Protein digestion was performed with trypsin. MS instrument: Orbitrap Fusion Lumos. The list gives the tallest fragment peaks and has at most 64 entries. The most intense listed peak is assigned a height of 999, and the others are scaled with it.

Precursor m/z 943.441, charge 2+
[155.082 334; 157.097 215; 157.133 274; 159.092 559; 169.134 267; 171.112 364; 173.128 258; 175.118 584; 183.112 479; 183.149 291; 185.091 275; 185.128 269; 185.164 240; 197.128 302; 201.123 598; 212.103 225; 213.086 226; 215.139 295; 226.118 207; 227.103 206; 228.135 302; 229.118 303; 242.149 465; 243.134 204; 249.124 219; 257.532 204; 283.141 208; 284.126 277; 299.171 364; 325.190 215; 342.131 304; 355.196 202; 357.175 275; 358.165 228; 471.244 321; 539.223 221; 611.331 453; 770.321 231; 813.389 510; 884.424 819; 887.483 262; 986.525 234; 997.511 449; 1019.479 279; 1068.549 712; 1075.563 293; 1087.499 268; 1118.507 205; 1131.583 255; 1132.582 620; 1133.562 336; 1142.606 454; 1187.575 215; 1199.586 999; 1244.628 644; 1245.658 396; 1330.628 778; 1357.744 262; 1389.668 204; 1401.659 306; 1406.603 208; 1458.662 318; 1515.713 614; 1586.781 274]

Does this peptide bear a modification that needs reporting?
None to report.

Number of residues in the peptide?
20 amino acid residues.

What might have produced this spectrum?
GNAGAGGAMMALASDFAFAR
How sure: firm
Other candidates: nothing close

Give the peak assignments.
y11 1199.586, y8 884.424, y12 1330.628, y10 1068.549, y15 1515.713, y1 175.118, y7 813.389, y5 611.331, y9 997.511, y13 1401.659, b8-NH3 539.223

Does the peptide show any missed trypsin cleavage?
It has none.

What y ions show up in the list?
y1, y5, y7, y8, y9, y10, y11, y12, y13 and y15.

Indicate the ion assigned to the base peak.
m/z 1199.586 corresponds to y11, i.e. the last 11 residues (MALASDFAFAR), charge 1+.

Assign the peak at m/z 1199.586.
At m/z 1199.586 the ion is y11, which denotes the last 11 residues (MALASDFAFAR), charge 1+.